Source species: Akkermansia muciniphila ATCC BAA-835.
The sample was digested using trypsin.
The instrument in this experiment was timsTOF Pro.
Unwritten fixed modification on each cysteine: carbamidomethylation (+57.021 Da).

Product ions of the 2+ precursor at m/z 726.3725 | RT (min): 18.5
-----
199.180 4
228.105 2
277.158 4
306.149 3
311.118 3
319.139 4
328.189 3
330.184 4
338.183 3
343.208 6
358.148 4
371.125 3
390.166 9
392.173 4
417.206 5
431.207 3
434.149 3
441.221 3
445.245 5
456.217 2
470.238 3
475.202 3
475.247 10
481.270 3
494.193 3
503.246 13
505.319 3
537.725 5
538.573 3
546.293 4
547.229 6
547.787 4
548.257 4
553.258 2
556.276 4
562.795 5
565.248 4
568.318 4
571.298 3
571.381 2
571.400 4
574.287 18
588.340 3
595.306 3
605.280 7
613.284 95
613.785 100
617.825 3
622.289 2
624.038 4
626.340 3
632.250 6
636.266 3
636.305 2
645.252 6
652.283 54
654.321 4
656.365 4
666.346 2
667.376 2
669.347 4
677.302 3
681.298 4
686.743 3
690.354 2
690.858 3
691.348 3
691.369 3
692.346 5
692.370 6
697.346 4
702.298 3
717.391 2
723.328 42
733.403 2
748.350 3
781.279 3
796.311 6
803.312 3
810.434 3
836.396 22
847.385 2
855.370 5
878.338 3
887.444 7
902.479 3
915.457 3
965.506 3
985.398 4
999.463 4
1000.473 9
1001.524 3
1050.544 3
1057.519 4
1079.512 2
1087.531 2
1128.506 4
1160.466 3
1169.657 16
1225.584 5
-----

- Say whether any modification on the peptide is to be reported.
  Nope.

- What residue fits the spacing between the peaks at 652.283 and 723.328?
  For a gap of 71.045, the match is alanine (A), with residue mass 71.037.

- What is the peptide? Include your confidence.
  LIPEYLAPCGYR - very strong, 99%

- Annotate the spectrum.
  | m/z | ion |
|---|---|
| 338.18 | y2 |
| 652.28 | y5 |
| 723.33 | y6 |
| 836.40 | y7 |
| 999.46 | y8 |
| 1128.51 | y9 |
| 1225.58 | y10 |
| 613.28 | y10^2+ |
| 1057.52 | b9 |
| 199.18 | a2 |
| 390.17 | internal PEY |
| 445.25 | internal YLAP |
| 503.25 | internal IPEY |
| 574.29 | internal PEYLA |
| 613.79 | y10^2+ isotope |

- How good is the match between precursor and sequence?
  Expected m/z 726.3712; deviation +1.8 ppm.